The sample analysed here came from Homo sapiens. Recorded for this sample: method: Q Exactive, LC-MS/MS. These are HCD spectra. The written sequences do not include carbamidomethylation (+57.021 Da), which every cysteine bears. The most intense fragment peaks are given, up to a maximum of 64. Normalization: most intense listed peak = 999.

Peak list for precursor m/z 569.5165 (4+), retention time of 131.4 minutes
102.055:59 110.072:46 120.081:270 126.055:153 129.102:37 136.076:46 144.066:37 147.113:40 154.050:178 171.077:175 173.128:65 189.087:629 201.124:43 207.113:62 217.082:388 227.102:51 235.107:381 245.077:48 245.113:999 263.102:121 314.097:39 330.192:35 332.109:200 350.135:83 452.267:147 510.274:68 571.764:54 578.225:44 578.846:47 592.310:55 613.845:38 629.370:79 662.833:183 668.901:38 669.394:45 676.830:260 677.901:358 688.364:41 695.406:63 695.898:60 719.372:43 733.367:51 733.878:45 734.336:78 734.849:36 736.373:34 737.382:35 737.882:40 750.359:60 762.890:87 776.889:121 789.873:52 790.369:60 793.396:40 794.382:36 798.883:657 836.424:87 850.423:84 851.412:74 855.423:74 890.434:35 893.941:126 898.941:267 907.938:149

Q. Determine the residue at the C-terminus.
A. Glutamate, symbol E.

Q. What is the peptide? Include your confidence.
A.
#1 SEDFSLPAYMDRRDHPLPE (near certain, 99%)

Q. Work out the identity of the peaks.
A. 102.06 imm(E), 110.07 imm(H), 120.08 imm(F), 136.08 imm(Y), 173.13 int(SL-CO), 189.09 a2, 201.12 int(SL), 207.11 int(FS-CO), 217.08 b2, 227.10 y2-H2O, 235.11 int(FS), 245.08 int(ED), 245.11 y2, 263.10 int(DF), 314.10 b3-H2O, 332.11 b3, 350.14 int(DFS), 510.27 y8^2+, 578.23 int(PAYMD), 592.31 y5, 750.36 y12^2+, 789.87 y13-H2O^2+, 790.37 y13-NH3^2+, 798.88 y13^2+, 855.42 y14^2+, 890.43 y15-NH3^2+, 898.94 y15^2+